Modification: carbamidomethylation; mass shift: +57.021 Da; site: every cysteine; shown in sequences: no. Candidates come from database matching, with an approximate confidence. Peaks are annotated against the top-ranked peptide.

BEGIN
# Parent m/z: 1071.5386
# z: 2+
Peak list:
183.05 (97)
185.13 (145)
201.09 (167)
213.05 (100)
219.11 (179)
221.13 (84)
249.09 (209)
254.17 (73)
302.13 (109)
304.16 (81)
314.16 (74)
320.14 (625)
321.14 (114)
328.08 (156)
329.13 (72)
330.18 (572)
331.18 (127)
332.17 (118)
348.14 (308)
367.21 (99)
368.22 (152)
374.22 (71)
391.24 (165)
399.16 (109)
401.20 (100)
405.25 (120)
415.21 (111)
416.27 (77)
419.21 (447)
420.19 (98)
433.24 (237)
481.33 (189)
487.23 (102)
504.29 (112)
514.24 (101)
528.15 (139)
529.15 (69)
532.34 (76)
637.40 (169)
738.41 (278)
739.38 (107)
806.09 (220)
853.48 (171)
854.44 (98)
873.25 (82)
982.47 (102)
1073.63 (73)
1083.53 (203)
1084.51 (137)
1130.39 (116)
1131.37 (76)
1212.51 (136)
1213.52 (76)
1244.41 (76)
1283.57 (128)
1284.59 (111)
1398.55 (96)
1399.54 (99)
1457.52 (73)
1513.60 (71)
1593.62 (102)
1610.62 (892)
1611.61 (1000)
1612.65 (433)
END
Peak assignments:
183.05 b2-H2O+
201.09 b2+
254.17 y2+
320.14 a3+
330.18 b3-H2O+
348.14 b3+
368.22 y3+
391.24 a4+
401.20 b4-H2O+
419.21 b4+
420.19 b4+ isotope
481.33 y4+
504.29 a5+
514.24 b5-H2O+
532.34 b5+
637.40 y6+
738.41 y7+
739.38 y7+ isotope
806.09 y15++
853.48 y8+
854.44 y8+ isotope
982.47 y9+
1083.53 y10+
1084.51 y10+ isotope
1212.51 y11+
1213.52 y11+ isotope
1283.57 y12+
1284.59 y12+ isotope
1398.55 y13+
1399.54 y13+ isotope
1513.60 y14+
1593.62 y15-NH3+
1610.62 y15+
1611.61 y15+ isotope
Possible sequences:
- VTFALPDDAETEDTGVLNVK[Label:13C(6)15N(2)] 99%
PTMs: a heavy SILAC label on K20
Molecular formula: C87[13C]6H148N20[15N]2O35
Monoisotopic mass: 2141.0619 Da
Explained intensity: 67%
Protein match: U3 small nucleolar ribonucleoprotein protein MPP10 (MPHOSPH10, O00566)
Protein positions: 331-350
Precursor neutral mass: 2141.063 Da
Residues whose order the peaks leave open: V1-T2, G15-V16, V19-K20

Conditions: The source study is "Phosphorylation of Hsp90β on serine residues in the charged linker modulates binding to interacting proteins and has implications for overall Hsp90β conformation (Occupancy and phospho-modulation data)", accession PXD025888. This sample is of Homo sapiens origin. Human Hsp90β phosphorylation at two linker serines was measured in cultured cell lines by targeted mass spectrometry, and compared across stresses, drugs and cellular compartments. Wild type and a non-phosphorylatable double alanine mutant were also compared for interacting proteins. Acquisition instrument: Orbitrap Fusion. Fragment tolerance: 0.5 m/z.